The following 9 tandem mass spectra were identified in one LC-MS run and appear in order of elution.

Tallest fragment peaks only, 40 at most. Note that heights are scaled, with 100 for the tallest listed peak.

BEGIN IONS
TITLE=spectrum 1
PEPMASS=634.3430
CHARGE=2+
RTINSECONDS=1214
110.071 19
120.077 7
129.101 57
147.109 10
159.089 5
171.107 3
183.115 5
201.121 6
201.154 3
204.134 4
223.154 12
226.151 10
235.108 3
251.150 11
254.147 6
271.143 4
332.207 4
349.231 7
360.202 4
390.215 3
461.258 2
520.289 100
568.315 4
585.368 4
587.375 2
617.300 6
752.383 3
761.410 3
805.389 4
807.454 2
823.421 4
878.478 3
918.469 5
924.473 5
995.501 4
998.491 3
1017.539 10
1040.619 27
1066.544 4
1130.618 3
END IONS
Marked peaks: 129.101 y1-H2O; 110.071 Imm-H; 223.154 a2; 251.150 b2; 1017.539 y9; 159.089 Imm-W; 918.469 y8; 204.134 y2; 332.207 b3-H2O; 805.389 y7; 1130.618 y10; 878.478 b8; 390.215 y3; 461.258 y4
Candidate: HLVLTQDAWGK
Confidence: confident, 99%
Matched intensity: 38%
Probably co-isolated: LSAATAELEYAK, charge 2, m/z 633.83; its peaks: 752.383 y6; 823.421 y7; 924.473 y8; 995.501 y9; 1066.544 y10

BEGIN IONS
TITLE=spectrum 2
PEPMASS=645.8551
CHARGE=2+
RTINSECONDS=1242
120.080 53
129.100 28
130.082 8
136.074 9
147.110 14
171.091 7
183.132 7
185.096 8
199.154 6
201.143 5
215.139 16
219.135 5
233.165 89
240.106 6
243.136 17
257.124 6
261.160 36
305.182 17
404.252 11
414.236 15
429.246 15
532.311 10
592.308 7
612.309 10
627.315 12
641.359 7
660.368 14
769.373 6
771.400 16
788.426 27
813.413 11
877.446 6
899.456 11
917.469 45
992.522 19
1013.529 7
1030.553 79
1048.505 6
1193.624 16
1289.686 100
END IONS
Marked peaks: 233.165 a2; 1030.553 y9; 120.080 Imm-F; 917.469 y8; 261.160 b2; 788.426 y7; 305.182 y3; 243.136 internal LE; 771.400 y7-NH3; 215.139 internal LE-CO; 660.368 y6; 404.252 y4; 899.456 y8-H2O; 532.311 y5; 1013.529 y9-NH3; 257.124 internal QQ
Candidate: FILEQQQVSAK
Confidence: confident, 99%
Matched intensity: 58%

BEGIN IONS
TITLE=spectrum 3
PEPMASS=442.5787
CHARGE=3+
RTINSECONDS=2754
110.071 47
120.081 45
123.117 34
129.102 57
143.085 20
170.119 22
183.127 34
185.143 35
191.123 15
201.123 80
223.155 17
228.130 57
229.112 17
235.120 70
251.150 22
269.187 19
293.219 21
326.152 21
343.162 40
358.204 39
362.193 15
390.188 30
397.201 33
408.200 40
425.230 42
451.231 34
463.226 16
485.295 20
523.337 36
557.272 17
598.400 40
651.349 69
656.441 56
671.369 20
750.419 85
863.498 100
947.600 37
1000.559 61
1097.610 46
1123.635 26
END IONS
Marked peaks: 863.498 y7; 750.419 y6; 201.123 a2; 651.349 y5; 1000.559 y8; 110.071 Imm-H; 1097.610 y9; 120.081 Imm-F; 451.231 y3; 463.226 b4
Candidate: IDPHLVSIFER
Confidence: confident, 99%
Matched intensity: 38%

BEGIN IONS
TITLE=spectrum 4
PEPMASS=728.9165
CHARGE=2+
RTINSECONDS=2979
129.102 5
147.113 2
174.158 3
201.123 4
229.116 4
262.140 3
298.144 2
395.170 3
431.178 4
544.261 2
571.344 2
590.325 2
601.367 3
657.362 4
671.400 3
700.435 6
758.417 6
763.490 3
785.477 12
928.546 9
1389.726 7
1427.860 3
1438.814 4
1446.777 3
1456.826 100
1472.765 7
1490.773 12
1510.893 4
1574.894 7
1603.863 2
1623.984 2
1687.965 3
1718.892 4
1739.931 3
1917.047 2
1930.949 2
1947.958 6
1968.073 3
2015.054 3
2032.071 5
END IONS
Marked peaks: 1456.826 parent; 785.477 y7; 129.102 y1-H2O; 431.178 b4; 671.400 y12(2+); 262.140 y2; 147.113 y1; 544.261 b5; 571.344 y10(2+)
Candidate: DSLDLKPISLLDK
Confidence: probable, 90%
Matched intensity: 51%

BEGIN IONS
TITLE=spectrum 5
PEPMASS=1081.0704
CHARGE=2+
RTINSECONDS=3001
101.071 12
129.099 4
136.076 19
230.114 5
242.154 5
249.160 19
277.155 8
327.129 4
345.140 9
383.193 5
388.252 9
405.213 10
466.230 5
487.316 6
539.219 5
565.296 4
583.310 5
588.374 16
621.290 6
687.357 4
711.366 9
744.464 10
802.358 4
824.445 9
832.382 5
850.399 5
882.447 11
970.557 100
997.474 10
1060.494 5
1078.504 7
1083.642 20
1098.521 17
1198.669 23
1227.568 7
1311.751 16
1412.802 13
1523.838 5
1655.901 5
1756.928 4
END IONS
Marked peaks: 970.557 y9; 1198.669 y11; 1083.642 y10; 136.076 Imm-Y; 249.160 a2; 1311.751 y12; 588.374 y5; 1412.802 y13; 101.071 Imm-Q; 405.213 b3; 744.464 y7; 388.252 y3; 345.140 internal QTD; 277.155 b2; 1078.504 b9; 487.316 y4; 621.290 b5; 832.382 b7-H2O; 230.114 internal QT; 383.193 internal PEGV; 1655.901 y15; 1523.838 y14-NH3; 850.399 b7; 1060.494 b9-H2O; 583.310 internal PEGVTV; 327.129 internal QTD-H2O; 1756.928 y16
Candidate: YIQTDQTLDIPEGVTVQIK
Confidence: confident, 99%
Matched intensity: 79%

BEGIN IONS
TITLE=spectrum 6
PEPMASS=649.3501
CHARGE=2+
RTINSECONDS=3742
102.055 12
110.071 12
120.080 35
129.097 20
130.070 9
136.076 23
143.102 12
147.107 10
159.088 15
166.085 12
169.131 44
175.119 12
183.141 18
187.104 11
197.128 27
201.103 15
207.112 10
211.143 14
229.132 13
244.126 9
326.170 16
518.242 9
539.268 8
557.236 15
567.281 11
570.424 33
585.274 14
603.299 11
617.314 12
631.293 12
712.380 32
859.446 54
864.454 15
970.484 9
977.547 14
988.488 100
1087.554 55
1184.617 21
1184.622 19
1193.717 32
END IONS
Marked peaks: 988.488 y8; 1087.554 y9; 859.446 y7; 120.080 Imm-F; 712.380 y6; 197.128 internal PV; 1184.617 y10; 326.170 internal PVE; 211.143 b2; 102.055 Imm-E; 175.119 y1; 970.484 y8-H2O
Candidate: IPVEFGSFFVR
Confidence: confident, 99%
Matched intensity: 47%

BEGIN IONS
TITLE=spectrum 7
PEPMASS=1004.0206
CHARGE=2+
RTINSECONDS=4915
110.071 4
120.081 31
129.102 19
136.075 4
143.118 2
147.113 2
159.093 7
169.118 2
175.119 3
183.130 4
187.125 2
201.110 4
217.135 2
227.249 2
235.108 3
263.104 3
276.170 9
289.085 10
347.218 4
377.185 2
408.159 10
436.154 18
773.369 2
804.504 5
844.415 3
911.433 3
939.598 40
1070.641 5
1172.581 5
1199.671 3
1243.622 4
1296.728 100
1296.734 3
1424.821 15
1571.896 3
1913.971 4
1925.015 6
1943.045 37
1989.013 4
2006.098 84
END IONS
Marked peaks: 1296.728 y11; 120.081 Imm-F; 436.154 b3; 1424.821 y12; 289.085 b2; 408.159 a3; 276.170 internal FK; 1070.641 y9; 1199.671 y10; 235.108 internal DF-CO; 1571.896 y13; 263.104 internal DF; 175.119 y1
Candidate: (ac)-MDFFKPETVLNLQNIR
Confidence: probable, 90%
Matched intensity: 45%

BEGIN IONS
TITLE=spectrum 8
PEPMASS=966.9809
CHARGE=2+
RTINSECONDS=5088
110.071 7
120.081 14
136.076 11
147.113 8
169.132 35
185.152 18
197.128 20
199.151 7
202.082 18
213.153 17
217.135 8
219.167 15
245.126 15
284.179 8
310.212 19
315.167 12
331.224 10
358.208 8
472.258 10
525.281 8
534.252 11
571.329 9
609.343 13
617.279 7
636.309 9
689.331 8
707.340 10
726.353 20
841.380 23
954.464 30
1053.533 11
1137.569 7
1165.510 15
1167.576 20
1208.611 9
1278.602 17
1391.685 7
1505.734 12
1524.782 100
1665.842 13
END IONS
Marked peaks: 202.082 b2; 1278.602 y11; 1165.510 y10; 1505.734 y13; 315.167 b3; 534.252 y5; 147.113 y1; 1137.569 b10-H2O; 1391.685 y12
Candidate: SNILNLIEEEMLSANDK
Confidence: confident, 99%
Matched intensity: 17%

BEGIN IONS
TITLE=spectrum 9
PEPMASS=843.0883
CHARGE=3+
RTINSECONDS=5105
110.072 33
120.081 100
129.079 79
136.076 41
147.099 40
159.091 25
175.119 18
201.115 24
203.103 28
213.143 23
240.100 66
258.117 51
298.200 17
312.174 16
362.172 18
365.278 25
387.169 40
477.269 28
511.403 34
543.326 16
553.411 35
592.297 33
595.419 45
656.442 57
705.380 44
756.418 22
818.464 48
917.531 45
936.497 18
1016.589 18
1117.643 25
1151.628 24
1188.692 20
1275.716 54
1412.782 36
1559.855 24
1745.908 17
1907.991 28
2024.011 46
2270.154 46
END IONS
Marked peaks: 120.081 Imm-F; 240.100 b2-H2O; 1275.716 y12; 818.464 y7; 2024.011 y17; 2270.154 y19; 917.531 y8; 705.380 y6; 136.076 Imm-Y; 387.169 b3-H2O; 1412.782 y13; 592.297 y5; 110.072 Imm-H; 203.103 internal TT; 477.269 y4; 1117.643 y10; 159.091 Imm-W; 1559.855 y14; 1188.692 y11; 1016.589 y9; 362.172 internal FVD; 1745.908 y15
Candidate: EQFVDYWFHSATVVLLDTTQK
Confidence: confident, 99%
Matched intensity: 59%

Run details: The proteins underwent trypsin digestion.